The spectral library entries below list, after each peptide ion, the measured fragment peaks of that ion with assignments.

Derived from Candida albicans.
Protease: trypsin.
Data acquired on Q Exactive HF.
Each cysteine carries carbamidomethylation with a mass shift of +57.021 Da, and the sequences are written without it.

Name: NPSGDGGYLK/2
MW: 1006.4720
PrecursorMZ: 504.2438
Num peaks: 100
126.06 5
129.10 45 y1-H2O
130.09 19 y1-NH3
136.08 26 immonium Y
143.08 3
147.11 45 y1
154.05 7
157.10 8 int PS-CO
159.08 5
167.06 4
167.08 4 int PS-H2O
171.08 7
173.13 10
175.12 8
184.11 14 a2
185.09 8 int PS
189.09 24
193.10 15
195.08 33 b2-NH3
201.12 7
212.10 27 b2
217.08 27
240.10 5
242.19 4 y2-H2O
252.10 19
254.15 7
260.20 34 y2
264.10 9
265.08 20
278.11 4 int GGY
280.09 13
281.12 4 b3-H2O
282.11 8 b3-NH3
318.13 4
357.14 5 int PSGD
357.72 5
359.03 14
361.24 3
387.15 4
390.21 21
393.14 4 int DGGY
395.12 13
418.99 22
423.26 12 y3
424.20 6
438.21 3 y9-H2O^2
447.22 100 y9^2
450.16 3
452.14 13
457.21 17
478.21 12
480.28 18 y4
486.72 7
487.18 4
487.22 95
489.28 24
491.15 4
495.24 11 p-H2O^2
509.16 22
509.20 4
519.18 4
531.32 4
537.20 3
537.30 58 y5
551.17 6
559.97 6
568.20 3 b7-NH3
570.29 4
583.31 4
588.65 5
592.30 18
592.63 10
592.97 8
597.98 22
598.31 7
598.65 15
602.36 18
634.25 4
644.23 6
647.37 9
652.33 24 y6
672.23 10
689.39 29
692.35 3
709.35 66 y7
709.41 4
713.43 15
714.24 9
714.43 31
734.40 28
756.44 4
778.38 9 y8-H2O
790.44 39
796.38 93 y8
806.37 8
827.32 3
847.49 4
848.49 7
876.38 4
893.43 8 y9
Confidence: secure, 99%

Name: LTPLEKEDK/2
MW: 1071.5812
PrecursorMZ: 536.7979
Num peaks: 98
125.11 2
129.10 13 y1-H2O
130.09 2 y1-NH3
136.08 15
142.12 8
147.11 6 y1
149.04 1
152.11 4
155.12 2
156.08 1
159.08 1
167.06 10
169.13 4
174.16 2
175.12 3
183.15 7 int PL-CO
187.14 21 a2
209.09 2
211.14 5 int PL
215.14 14 b2
217.08 2
219.12 3
223.06 2
225.04 1
226.12 1
235.19 1
239.09 4
240.13 3 int EK-H2O
244.09 1
246.16 1
258.15 2 int EK
261.16 1
262.14 7 y2
275.21 2
281.05 2
285.01 2
299.06 43
299.14 9
327.13 3
334.18 1
340.19 2 int PLE
343.18 4
344.98 3
352.69 1
355.07 4
356.68 1
359.03 4
369.17 2
376.93 1
391.18 2 y3
394.72 2
407.74 1
415.04 11
415.57 1
420.73 7 y7-H2O^2
429.73 100 y7^2
446.23 4
458.24 2
468.28 3 int PLEK
480.26 9 y8^2
485.25 5
496.31 2
500.74 5
501.00 1
501.27 2 y4-H2O
502.21 1 int EKED
503.11 1
519.28 4 y4
520.50 2
527.79 6 p-H2O^2
576.52 2
597.32 5 int PLEKE
630.31 4 y5-H2O
632.64 8
632.97 2
633.32 3
648.32 11 y5
659.99 2
660.33 2
669.65 2
675.64 1
706.27 2
712.35 6 int PLEKED
730.36 3
743.39 2 y6-H2O
746.40 9
761.40 15 y6
767.78 1
834.05 2
840.44 2
841.45 2
844.30 2
845.40 2
858.46 56 y7
903.41 4
909.46 3 b8-NH3
949.43 1
1006.29 2
Confidence: secure, 99%

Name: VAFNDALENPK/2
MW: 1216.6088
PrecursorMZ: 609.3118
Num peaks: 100
120.08 41 immonium F
122.08 6
129.10 100 y1-H2O
130.09 4 y1-NH3
130.88 3
133.06 4
136.08 13
136.32 3
143.12 11 a2
147.08 5
147.11 16 y1
147.16 4
156.01 3
156.15 3
157.13 5
159.08 5
159.09 4
166.09 5
167.06 7
169.10 4
171.11 11 b2
173.13 6
174.16 53
175.12 8
176.11 7
186.12 5
199.18 5
200.14 3
201.12 7
210.02 6
213.09 5
215.14 4
219.15 5
221.13 7
223.20 4
224.39 3
225.04 8
226.12 4
227.45 4
228.13 4
231.11 4
239.09 21
241.09 5
244.11 4
244.16 5 y2
249.12 5
249.16 4
279.14 4
281.22 10
285.01 6
292.65 5
298.94 4
299.06 18
303.20 6
317.36 5
327.42 4
355.07 58
358.21 9 y3
362.24 5
373.08 5
376.69 6
377.14 6
393.30 10
403.16 8
487.25 6 y4
503.27 8
505.27 5
506.28 5
516.24 5
519.27 9
521.25 5
523.76 8
529.04 7
530.27 7
532.76 6
533.26 10
533.29 7
541.77 5
542.27 7
542.77 8
544.06 7
557.29 8
563.82 5
564.29 5
582.29 7
587.26 18
591.30 10
600.33 10 y5
600.81 6
601.32 5
666.80 6
670.37 6
671.37 10 y6
786.40 17 y7
811.41 5
830.36 6
900.44 16 y8
1043.50 6
1047.51 17 y9
1112.61 6
Confidence: secure, 99%

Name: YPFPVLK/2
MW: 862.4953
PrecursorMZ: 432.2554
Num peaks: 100
120.08 10 immonium F
127.09 5
129.10 15 y1-H2O
130.09 8 y1-NH3
133.09 2
136.08 91 immonium Y
143.12 1
147.04 10
147.11 14 y1
149.02 2
157.13 2
159.09 1
167.03 2
169.13 6 int PV-CO
170.12 2
171.15 1
172.13 2
173.13 2
174.16 2
187.09 2
187.14 3
197.13 14 int PV
201.16 3
206.12 3
208.95 23
209.13 1
210.03 3
210.95 29
212.95 3
213.16 1 int VL
217.13 37 int PF-CO
219.12 1
221.13 2
223.14 3
224.13 2
228.66 2 y4^2
233.13 16 a2
239.14 1
242.19 4 y2-H2O
244.10 1
245.13 29 int PF
258.13 2
258.16 2
260.20 23 y2
261.12 11 b2
276.14 3
302.20 3 y5^2
310.21 18 int PVL
316.15 3
320.92 6
322.91 5
326.19 1
328.22 3
335.20 1
342.18 5 int PFP
344.20 5 int FPV
349.70 1
350.16 2
350.72 72 y6^2
353.26 8
354.25 3
358.20 2
359.26 5 y3
363.17 1
371.27 5
373.20 2
373.28 1
378.24 5
379.23 1
389.14 2
395.27 2
396.17 2
396.26 35
408.19 3 b3
412.28 1
413.08 4
413.26 3
413.28 73
414.06 2
414.17 3
414.21 2
429.29 3
438.31 1 y4-H2O
441.25 12 int PFPV
456.32 100 y4
457.28 5 int FPVL
463.29 1
475.29 2
505.24 1 b4
526.34 5
554.33 8 int PFPVL
575.34 5
576.34 7
585.37 5
603.38 44 y5
604.31 3 b5
689.40 1
700.44 52 y6
761.42 1
762.42 8
Confidence: secure, 99%

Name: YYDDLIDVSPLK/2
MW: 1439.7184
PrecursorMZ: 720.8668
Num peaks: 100
120.08 5
129.10 9 y1-H2O
130.09 2 y1-NH3
136.08 100 immonium Y
144.14 2
147.11 6 y1
158.10 2
174.16 9
183.15 4 int PL-CO
193.10 6
201.12 2 int DL-CO
203.12 4
207.11 2
210.03 2
211.14 3 int PL
221.09 3
221.13 1
229.12 4 int DL
231.06 1 int DD
233.09 2
233.16 2
235.11 2
249.16 1
251.10 2 int YD-CO
260.20 3 y2
261.16 1
277.16 2
277.22 3
279.10 3 int YD
292.23 3
294.24 9
298.18 2 int SPL
299.14 94 a2
302.13 1 int DVS
316.15 1
327.13 17 b2
329.28 5
336.12 4
339.24 1 y3-H2O
342.20 3 int DLI
344.14 10 int DDL
348.19 2
357.25 37 y3
367.20 2
392.18 1
394.12 11 int YDD
395.20 2
397.21 1
426.27 3 y4-H2O
429.24 1
442.16 10 b3
444.28 33 y4
457.23 5 int DDLI
462.19 1
479.21 3
489.20 2
507.21 6 int YDDL
516.29 2
543.35 20 y5
557.19 10 b4
557.24 2
572.26 3
585.23 2
595.28 4
603.24 5
620.29 2
621.25 4
624.27 2
625.25 5
625.80 1
629.37 2
631.24 4
640.35 2
641.24 14
642.28 7 a5
649.25 6
651.27 1
652.26 2 b5-H2O
658.38 34 y6
670.27 5 b5
671.33 2
682.84 1
758.36 2
771.46 41 y7
776.44 2
824.43 2
855.40 2
855.92 1
863.47 2
884.54 19 y8
999.57 21 y9
1034.53 2
1096.59 3 y10-H2O
1097.57 3 y10-NH3
1114.60 85 y10
1124.58 1
1250.58 1
1251.59 1
1259.65 2 y11-H2O
1277.66 20 y11
Confidence: secure, 99%